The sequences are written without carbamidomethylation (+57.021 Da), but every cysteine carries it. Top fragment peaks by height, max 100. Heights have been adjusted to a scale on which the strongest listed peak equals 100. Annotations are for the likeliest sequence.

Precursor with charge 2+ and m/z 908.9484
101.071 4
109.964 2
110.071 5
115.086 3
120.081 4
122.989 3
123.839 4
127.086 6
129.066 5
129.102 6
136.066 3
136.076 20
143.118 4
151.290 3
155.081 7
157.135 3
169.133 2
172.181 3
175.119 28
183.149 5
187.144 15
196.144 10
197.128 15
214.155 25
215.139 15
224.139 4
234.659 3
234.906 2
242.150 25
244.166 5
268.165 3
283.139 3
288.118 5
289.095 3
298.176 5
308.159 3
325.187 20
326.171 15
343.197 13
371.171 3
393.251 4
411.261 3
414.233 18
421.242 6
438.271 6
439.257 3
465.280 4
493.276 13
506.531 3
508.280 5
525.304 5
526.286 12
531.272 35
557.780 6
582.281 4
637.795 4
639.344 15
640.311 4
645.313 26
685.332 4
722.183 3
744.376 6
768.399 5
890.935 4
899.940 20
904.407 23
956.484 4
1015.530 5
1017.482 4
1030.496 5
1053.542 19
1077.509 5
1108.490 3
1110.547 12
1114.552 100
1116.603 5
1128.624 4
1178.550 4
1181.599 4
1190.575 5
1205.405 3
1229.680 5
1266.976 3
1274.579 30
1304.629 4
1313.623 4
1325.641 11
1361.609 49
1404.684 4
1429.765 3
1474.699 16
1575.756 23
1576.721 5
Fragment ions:
* 101.071 = a1
* 169.133 = PV-CO internal
* 175.119 = y1
* 187.144 = LT-CO internal
* 197.128 = PV internal
* 214.155 = a2
* 215.139 = LT internal
* 224.139 = b2-H2O
* 242.150 = b2
* 325.187 = b3-H2O
* 326.171 = b3-NH3
* 343.197 = b3
* 438.271 = b4-H2O
* 439.257 = b4-NH3
* 525.304 = b5-H2O
* 526.286 = b5-NH3
* 531.272 = y4
* 557.780 = y9^2
* 637.795 = y10^2
* 645.313 = y5
* 685.332 = b6-H2O
* 744.376 = y6
* 899.940 = precursor-H2O^2
* 904.407 = y7
* 1017.482 = y8
* 1114.552 = y9
* 1274.579 = y10
* 1361.609 = y11
* 1474.699 = y12
* 1575.756 = y13
Best candidate: QLTLSCPLCVNPVCR [secure]
PTMs: only the fixed ones; Calculated mass: 1815.8794 Da; Precursor mass error: +1.6 ppm; Source protein: Ferrochelatase, mitochondrial (FECH, P22830); Residues: 398-412; Organism: Homo sapiens; Precursor neutral mass: 1815.882 Da

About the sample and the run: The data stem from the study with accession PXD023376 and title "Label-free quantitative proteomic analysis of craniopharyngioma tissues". Sample species: Homo sapiens. Sample details: material: tumor tissue; clinical group: papillary craniopharyngioma. Peptides were generated by digestion with trypsin. Instrument: Q Exactive Plus, HCD.